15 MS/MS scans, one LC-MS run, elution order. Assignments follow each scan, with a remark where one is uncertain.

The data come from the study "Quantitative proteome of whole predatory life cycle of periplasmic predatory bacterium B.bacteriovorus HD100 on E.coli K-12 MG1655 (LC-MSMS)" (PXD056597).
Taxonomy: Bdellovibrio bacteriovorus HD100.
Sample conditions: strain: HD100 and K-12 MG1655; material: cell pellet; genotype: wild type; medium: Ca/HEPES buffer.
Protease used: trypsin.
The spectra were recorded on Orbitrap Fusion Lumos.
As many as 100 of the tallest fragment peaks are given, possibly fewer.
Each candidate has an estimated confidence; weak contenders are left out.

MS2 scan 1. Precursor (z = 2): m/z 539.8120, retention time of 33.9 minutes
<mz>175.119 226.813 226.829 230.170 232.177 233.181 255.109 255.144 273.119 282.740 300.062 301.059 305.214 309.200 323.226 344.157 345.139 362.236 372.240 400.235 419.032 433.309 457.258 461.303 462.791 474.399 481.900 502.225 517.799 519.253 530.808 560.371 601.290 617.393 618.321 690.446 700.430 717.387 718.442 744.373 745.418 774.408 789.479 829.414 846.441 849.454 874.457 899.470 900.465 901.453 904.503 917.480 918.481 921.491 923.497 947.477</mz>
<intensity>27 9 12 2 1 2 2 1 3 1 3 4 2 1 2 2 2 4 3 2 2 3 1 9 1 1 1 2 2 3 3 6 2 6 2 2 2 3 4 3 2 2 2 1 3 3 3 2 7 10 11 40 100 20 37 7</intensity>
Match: [+304.2071]-GVVGTADR - high
Error: -0.8 ppm; Intensity explained: 25%; Protein match: Putative UVB-resistance protein (Bd2486, Q6MKB8); Observed mass: 1077.609 Da
Peak identities:
  175.119 y1
  273.119 y2-NH3
  305.214 intact tag
  344.157 y3-NH3
  345.139 internal GTAD
  362.236 b1
  433.309 a2
  461.303 b2
  502.225 y5-NH3
  519.253 y5
  530.808 p-H2O++
  560.371 b3
  601.290 y6-NH3
  617.393 b4
  618.321 y6
  690.446 a5
  700.430 b5-H2O
  717.387 y7
  718.442 b5
  789.479 b6
  904.503 b7

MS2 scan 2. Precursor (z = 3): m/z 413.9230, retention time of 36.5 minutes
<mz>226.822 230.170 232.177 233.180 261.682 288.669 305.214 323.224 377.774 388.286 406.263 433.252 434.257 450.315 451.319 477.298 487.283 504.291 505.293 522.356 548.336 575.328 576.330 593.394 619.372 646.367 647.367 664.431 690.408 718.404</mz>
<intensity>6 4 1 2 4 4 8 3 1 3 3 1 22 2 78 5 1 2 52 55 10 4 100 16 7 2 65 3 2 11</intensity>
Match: [+304.2071]-EAAAAAK[+304.2071] - high
Error: -0.7 ppm; Intensity explained: 93%; Protein match: Uncharacterized protein (Bd3296, Q6MI73); Observed mass: 1238.747 Da
Peak identities:
  261.682 y2++
  305.214 intact tag
  406.263 a1
  434.257 b1
  451.319 y1
  477.298 a2
  487.283 b2-H2O
  505.293 b2
  522.356 y2
  548.336 a3
  576.330 b3
  593.394 y3
  619.372 a4
  647.367 b4
  664.431 y4
  690.408 a5
  718.404 b5

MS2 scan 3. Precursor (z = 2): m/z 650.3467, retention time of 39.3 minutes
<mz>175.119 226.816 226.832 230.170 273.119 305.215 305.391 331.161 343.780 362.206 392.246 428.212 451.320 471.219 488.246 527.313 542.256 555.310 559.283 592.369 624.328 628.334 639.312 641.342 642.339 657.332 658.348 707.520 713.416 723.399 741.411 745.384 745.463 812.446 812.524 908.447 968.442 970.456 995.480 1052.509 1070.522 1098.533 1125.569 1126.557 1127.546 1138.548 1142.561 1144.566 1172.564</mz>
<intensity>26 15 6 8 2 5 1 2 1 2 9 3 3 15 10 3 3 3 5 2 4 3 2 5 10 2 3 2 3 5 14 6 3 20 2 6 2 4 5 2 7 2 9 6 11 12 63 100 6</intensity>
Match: [+304.2071]-SYSVAPTDR - high
Error: -0.2 ppm; Intensity explained: 38%; Protein match: Putative protease (Bd1541, Q6MMT2); Observed mass: 1298.679 Da
Peak identities:
  175.119 y1
  273.119 y2-NH3
  305.215 intact tag
  392.246 b1
  471.219 y4-NH3
  488.246 y4
  527.313 a2
  542.256 y5-NH3
  555.310 b2
  559.283 y5
  624.328 b3-H2O
  641.342 p-H2O++
  642.339 b3
  658.348 y6
  713.416 a4
  723.399 b4-H2O
  741.411 b4
  745.384 y7
  812.446 b5
  908.447 y8
  1125.569 b8

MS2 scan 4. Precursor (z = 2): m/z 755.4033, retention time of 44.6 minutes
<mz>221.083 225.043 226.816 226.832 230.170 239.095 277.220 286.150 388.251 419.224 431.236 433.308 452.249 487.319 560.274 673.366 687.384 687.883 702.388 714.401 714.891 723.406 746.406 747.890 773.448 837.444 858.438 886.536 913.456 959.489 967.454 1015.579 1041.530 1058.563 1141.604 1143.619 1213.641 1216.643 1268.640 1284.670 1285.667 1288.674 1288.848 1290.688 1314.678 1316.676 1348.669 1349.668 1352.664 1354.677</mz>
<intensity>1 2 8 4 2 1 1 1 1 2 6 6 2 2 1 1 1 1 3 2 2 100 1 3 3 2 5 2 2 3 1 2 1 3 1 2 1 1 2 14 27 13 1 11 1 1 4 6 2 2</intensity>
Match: [+304.2071]-M[+15.9949]VTNAIEGAQR - fairly high
Error: -1.4 ppm; Intensity explained: 51%; Protein match: Protein translocase subunit SecA (secA, Q6MR29); Observed mass: 1508.792 Da
Peak identities:
  286.150 y2-NH3
  431.236 y4
  452.249 b1
  487.319 b2-CH4SO
  560.274 y5
  673.366 y6
  723.406 p-CH4SO++
  746.406 p-H2O++
  773.448 b5-CH4SO
  837.444 b5
  858.438 y8
  886.536 b6-CH4SO
  959.489 y9
  1015.579 b7-CH4SO
  1041.530 y10-NH3
  1058.563 y10

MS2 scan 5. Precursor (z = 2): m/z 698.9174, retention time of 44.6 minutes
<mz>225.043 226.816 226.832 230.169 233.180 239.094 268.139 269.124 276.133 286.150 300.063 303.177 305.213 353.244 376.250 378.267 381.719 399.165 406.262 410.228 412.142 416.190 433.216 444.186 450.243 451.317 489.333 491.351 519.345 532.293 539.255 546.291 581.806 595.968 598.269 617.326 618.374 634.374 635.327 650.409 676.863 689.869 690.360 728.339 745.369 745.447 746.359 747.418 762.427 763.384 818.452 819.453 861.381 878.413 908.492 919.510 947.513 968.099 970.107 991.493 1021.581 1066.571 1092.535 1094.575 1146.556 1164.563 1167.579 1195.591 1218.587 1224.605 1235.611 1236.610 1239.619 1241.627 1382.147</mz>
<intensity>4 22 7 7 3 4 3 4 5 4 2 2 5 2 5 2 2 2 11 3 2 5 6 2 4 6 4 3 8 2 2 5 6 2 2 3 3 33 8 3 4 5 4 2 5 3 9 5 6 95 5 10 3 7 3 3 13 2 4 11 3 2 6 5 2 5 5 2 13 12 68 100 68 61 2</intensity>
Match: [+304.2071]-AIEEAQK[+304.2071] - fairly high
Error: -1.2 ppm; Intensity explained: 7%; Protein match: Putative xanthine dehydrogenase accessory factor (XdhC, Q6MJY1); Observed mass: 1395.820 Da
Peak identities:
  305.213 intact tag
  376.250 b1
  381.719 y4-NH3++
  451.317 y1
  489.333 b2
  618.374 b3
  650.409 y3
  747.418 b4
  762.427 y4-NH3
  818.452 b5
  908.492 y5
  1021.581 y6
Probable co-eluting peptide: [+304.2071]-TLDQGQFQR/2 at m/z 698.88, with y2 303.177, y3 450.243, b2 519.345, b3 634.374, y5 635.327, y6 763.384, b5 819.453, b6 947.513, y8 991.493, b7 1094.575

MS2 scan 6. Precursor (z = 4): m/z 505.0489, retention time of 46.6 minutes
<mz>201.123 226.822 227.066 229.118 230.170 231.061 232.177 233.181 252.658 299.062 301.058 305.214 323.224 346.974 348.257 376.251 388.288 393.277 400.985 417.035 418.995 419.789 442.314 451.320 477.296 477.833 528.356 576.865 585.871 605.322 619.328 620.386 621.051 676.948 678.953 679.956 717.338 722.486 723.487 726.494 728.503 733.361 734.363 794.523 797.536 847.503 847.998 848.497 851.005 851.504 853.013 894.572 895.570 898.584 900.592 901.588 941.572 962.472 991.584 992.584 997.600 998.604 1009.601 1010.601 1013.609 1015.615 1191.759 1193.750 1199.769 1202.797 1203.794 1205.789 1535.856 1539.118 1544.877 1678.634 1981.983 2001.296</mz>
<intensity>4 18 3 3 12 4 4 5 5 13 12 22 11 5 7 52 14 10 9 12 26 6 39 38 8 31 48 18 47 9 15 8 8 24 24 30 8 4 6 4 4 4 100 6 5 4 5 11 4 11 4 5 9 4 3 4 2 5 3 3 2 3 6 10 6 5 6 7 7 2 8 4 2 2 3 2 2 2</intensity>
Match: [+304.2071]-AQDDLDTAK[+304.2071]K[+304.2071] - high
Error: -0.4 ppm; Intensity explained: 48%; Protein match: HEPN domain-containing protein (Bd0786, Q6MPQ9); Observed mass: 2016.166 Da
Peak identities:
  201.123 internal DL-CO
  229.118 internal DL
  231.061 internal DD
  305.214 intact tag
  348.257 a1
  376.251 b1
  442.314 y2++
  451.320 y1
  477.833 y3++
  528.356 y4++
  576.865 y5-H2O++
  585.871 y5++
  717.338 b4-NH3
  734.363 b4
  962.472 b6

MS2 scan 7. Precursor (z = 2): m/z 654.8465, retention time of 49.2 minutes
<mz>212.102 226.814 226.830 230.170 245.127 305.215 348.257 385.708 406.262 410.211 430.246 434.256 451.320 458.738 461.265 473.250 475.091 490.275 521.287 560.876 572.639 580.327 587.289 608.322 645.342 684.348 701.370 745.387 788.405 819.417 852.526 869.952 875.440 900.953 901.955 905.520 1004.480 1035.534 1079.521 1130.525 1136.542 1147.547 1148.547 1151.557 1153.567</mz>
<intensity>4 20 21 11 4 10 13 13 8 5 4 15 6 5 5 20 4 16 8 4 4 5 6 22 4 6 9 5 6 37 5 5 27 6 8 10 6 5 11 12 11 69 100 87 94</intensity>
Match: [+304.2071]-ESSPNPFAR - high
Error: -0.8 ppm; Intensity explained: 27%; Protein match: Ppx protein (ppx, Q6MMU8); Observed mass: 1307.678 Da
Peak identities:
  305.215 intact tag
  385.708 y7-H2O++
  406.262 a1
  434.256 b1
  473.250 y4-NH3
  490.275 y4
  521.287 b2
  580.327 a3
  587.289 y5-NH3
  608.322 b3
  684.348 y6-NH3
  701.370 y6
  788.405 y7
  819.417 b5
  875.440 y8

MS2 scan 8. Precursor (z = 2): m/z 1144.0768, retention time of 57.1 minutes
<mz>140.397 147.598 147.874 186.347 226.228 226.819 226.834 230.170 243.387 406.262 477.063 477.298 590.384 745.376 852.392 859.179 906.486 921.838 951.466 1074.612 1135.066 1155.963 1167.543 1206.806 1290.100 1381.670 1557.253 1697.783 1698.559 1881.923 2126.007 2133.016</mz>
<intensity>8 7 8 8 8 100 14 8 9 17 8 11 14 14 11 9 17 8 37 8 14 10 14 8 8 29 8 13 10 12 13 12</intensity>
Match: [+304.2071]-TALSNDTITDVQSNAYNR - fairly high
Error: -1.0 ppm; Intensity explained: 37%; Protein match: Uncharacterized protein (Bd3345, Q6MI31); Observed mass: 2286.139 Da
Peak identities:
  406.262 b1
  477.298 b2
  590.384 b3
  852.392 y7
  906.486 b6
  951.466 y8
  1135.066 p-H2O++
  1167.543 y10
  1381.670 y12
  1697.783 y15

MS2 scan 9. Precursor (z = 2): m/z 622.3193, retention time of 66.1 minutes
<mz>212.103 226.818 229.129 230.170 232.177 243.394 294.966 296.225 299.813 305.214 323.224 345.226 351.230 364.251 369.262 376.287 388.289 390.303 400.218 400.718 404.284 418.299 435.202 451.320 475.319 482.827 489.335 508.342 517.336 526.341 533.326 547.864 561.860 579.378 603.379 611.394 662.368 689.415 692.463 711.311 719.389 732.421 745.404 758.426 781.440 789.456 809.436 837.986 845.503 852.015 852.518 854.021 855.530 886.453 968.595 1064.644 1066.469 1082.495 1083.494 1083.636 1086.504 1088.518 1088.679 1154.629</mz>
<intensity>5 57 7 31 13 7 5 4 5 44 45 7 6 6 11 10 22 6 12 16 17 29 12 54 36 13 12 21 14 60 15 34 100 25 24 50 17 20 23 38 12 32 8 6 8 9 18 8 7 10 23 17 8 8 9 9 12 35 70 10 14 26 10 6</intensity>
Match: [+304.2071]-LDFEMER - medium
Observed mass: 1242.624 Da
Peak identities:
  305.214 intact tag
  390.303 a1
  418.299 b1
  435.202 y3
  533.326 b2
  711.311 y5
  781.440 a4
  809.436 b4

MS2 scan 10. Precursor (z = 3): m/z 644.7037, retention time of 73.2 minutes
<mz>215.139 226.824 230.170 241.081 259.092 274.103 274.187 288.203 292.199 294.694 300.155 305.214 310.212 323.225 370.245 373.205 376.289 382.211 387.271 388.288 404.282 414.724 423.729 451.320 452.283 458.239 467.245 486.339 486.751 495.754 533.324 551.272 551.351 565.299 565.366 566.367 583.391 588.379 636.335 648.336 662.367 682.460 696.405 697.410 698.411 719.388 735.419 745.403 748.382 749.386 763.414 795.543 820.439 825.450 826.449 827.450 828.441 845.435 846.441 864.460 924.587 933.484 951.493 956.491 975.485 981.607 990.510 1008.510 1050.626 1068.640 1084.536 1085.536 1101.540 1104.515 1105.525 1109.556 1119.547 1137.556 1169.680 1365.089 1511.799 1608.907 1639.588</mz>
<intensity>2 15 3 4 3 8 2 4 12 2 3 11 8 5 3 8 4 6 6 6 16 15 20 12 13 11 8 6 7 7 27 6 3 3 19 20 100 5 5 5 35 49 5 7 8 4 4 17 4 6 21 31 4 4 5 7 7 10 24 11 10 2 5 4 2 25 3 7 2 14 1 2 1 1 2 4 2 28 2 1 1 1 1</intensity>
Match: [+304.2071]-VEETTSGEIVPVIVR - high
Error: -0.4 ppm; Intensity explained: 63%; Protein match: TPM domain-containing protein (Bd1209, Q6MNN5); Observed mass: 1931.089 Da
Peak identities:
  241.081 internal EE-H2O
  259.092 internal EE
  274.103 internal SGE
  274.187 y2
  292.199 y5++
  300.155 internal GEI
  305.214 intact tag
  310.212 internal IVP
  370.245 y3-NH3
  376.289 a1
  387.271 y3
  404.282 b1
  486.339 y4
  533.324 b2
  566.367 y5-NH3
  583.391 y5
  662.367 b3
  682.460 y6
  735.419 a4
  745.403 b4-H2O
  763.414 b4
  795.543 y7
  864.460 b5
  924.587 y8
  933.484 b6-H2O
  951.493 b6
  981.607 y9
  990.510 b7-H2O
  1008.510 b7
  1050.626 y10-H2O
  1068.640 y10
  1109.556 a8
  1119.547 b8-H2O
  1137.556 b8
  1169.680 y11
  1511.799 y14-NH3
Probable co-eluting peptide: [+304.2071]-FLMEEEPTTEEIR/3 at m/z 643.33, with y2 288.203, b2 565.366, b3 696.405, y6 748.382, b4 825.450, y7 845.435

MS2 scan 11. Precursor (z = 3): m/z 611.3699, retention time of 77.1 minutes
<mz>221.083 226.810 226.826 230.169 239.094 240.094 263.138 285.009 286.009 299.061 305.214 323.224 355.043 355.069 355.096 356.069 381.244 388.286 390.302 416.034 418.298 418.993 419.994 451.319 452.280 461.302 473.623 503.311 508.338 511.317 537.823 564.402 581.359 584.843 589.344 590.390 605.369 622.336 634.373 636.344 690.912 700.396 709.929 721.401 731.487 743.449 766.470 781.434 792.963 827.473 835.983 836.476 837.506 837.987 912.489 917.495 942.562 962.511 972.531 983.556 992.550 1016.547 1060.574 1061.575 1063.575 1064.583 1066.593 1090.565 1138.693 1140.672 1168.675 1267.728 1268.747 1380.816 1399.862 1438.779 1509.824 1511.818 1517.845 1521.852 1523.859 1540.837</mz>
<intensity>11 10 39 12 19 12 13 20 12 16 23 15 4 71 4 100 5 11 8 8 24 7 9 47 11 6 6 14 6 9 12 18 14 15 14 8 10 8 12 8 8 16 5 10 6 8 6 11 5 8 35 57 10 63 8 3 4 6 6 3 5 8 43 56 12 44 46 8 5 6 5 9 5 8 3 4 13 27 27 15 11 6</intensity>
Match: [+304.2071]-FIESMVTIRK[+304.2071] - fairly high
Error: -0.4 ppm; Intensity explained: 12%; Protein match: Glycine dehydrogenase (decarboxylating) (gcvP, Q6MPZ6); Observed mass: 1831.088 Da
Peak identities:
  305.214 intact tag
  451.319 y1
  452.280 b1
  590.390 y2-NH3
  605.369 p-H2O+++
  634.373 y8++
  690.912 y9++
  781.434 b4
  912.489 b5
  1138.693 y7
  1267.728 y8
  1380.816 y9

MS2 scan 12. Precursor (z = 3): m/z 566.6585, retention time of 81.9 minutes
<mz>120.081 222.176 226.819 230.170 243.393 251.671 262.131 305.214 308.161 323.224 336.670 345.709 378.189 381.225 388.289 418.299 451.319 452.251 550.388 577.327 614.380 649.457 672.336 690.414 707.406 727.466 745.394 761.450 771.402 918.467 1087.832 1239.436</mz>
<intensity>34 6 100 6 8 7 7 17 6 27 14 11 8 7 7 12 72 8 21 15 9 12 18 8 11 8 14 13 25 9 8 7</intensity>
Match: [+304.2071]-M[+15.9949]YGVFMVVK[+304.2071] - high
Error: -0.3 ppm; Intensity explained: 42%; Protein match: FecR protein domain-containing protein (Bd2642, Q6MJX4); Observed mass: 1696.954 Da
Peak identities:
  120.081 imm. F
  305.214 intact tag
  451.319 y1
  452.251 b1
  550.388 y2
  649.457 y3
  672.336 b3
  707.406 b4-CH4SO
  771.402 b4
  918.467 b5
Probable co-eluting peptide: [+304.2071]-SANIALVLYK[+304.2071]/3 at m/z 567.36, with b3 577.327, y2 614.380, b4 690.414, y3 727.466, b5 761.450

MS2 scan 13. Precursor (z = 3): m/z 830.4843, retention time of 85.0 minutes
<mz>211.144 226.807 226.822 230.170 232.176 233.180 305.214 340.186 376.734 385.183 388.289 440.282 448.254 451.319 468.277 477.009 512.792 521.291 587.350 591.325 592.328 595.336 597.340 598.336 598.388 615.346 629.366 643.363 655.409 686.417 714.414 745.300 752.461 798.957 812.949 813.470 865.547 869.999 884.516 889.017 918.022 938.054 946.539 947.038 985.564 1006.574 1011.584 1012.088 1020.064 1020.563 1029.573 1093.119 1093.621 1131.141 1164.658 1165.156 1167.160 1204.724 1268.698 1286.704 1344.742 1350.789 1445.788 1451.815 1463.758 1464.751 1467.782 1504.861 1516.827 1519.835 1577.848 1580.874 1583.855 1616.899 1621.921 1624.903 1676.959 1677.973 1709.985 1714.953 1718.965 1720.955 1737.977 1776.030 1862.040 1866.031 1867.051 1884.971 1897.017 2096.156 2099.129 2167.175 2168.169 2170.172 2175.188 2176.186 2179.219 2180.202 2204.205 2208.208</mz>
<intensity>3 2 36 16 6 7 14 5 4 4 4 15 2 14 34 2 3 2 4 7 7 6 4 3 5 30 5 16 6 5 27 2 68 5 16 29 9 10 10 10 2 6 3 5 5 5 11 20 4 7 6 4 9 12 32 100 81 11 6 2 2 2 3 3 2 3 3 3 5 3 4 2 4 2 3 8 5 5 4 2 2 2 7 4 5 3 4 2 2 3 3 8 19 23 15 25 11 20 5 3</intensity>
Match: [+304.2071]-YFVVATGSRPIEIPGFK[+304.2071] - high
Error: -1.1 ppm; Intensity explained: 39%; Protein match: Dihydrolipoyl dehydrogenase (pdhD, Q6MPR7); Observed mass: 2488.431 Da
Peak identities:
  305.214 intact tag
  340.186 internal PIE
  376.734 y4++
  440.282 a1
  451.319 y1
  468.277 b1
  587.350 a2
  597.340 b2-H2O
  598.388 y2
  615.346 b2
  643.363 b9++
  655.409 y3
  686.417 a3
  714.414 b3
  752.461 y4
  812.949 b12++
  865.547 y5
  884.516 b5
  918.022 b14++
  938.054 y15++
  946.539 b15++
  947.038 b15++ iso1
  985.564 b6
  1011.584 y16++
  1012.088 y16++ iso1
  1020.064 b16++
  1020.563 b16++ iso1
  1204.724 y8
  1268.698 b9-NH3
  1624.903 b12
  1676.959 y13
  1677.973 y13 iso1
  1709.985 a13
  1720.955 b13-NH3
  1737.977 b13
  1776.030 y14

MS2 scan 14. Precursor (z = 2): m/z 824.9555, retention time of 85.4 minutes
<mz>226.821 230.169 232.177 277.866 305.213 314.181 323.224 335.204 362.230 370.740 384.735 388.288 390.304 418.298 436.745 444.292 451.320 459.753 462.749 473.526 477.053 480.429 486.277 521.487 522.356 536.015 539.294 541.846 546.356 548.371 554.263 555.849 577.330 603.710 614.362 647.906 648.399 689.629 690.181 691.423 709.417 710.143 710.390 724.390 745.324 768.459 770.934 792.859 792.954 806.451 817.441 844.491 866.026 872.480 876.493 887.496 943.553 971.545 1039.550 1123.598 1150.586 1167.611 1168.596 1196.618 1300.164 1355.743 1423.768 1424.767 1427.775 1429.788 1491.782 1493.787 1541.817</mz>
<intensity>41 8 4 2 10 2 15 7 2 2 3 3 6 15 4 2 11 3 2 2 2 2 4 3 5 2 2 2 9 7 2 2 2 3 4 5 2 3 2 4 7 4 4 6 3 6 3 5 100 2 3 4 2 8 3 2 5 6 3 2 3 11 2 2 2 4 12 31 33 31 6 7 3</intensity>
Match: [+304.2071]-LQYYVM[+15.9949]SIVGR - medium or [+304.2071]-LQYYVM[+15.9949]SLVGR - very low
Observed mass: 1647.896 Da
Peak identities (top candidate):
  305.213 intact tag
  314.181 y3-NH3
  390.304 a1
  418.298 b1
  444.292 y4
  546.356 b2
  614.362 y6-CH4SO
  709.417 b3
  792.954 p-CH4SO++
  844.491 a4
  872.480 b4
  876.493 y8-CH4SO
  943.553 a5
  971.545 b5
  1039.550 y9-CH4SO
  1167.611 y10-CH4SO

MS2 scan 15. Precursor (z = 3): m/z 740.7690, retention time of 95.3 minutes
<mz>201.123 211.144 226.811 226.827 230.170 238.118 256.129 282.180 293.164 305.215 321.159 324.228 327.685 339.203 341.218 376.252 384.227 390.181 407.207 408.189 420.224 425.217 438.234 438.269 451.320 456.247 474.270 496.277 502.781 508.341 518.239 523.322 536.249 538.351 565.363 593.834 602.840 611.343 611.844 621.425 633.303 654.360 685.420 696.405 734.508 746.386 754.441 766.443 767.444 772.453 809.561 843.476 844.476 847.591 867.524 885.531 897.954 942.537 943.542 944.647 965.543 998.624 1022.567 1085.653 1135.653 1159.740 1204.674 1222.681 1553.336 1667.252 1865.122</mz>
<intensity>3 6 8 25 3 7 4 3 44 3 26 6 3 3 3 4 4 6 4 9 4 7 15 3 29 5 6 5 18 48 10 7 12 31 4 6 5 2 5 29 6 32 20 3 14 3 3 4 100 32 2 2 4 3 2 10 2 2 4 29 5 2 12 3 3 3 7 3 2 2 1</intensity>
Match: [+304.2071]-AFMLPTGLSLLSFSK[+304.2071] - high
Error: -1.5 ppm; Intensity explained: 45%; Protein match: Aspartate aminotransferase (B9G79_11495, A0A1Z3N9M2); Observed mass: 2219.285 Da
Peak identities:
  201.123 internal LS
  211.144 internal LP
  238.118 internal PTG-H2O
  256.129 internal PTG
  305.215 intact tag
  376.252 b1
  451.320 y1
  456.247 internal PTGLS
  523.322 b2
  538.351 y2
  654.360 b3
  685.420 y3
  754.441 y4-H2O
  767.444 b4
  772.453 y4
  867.524 y5-H2O
  885.531 y5
  965.543 b6
  998.624 y6
  1022.567 b7
  1085.653 y7
  1135.653 b8
  1204.674 b9-H2O
  1222.681 b9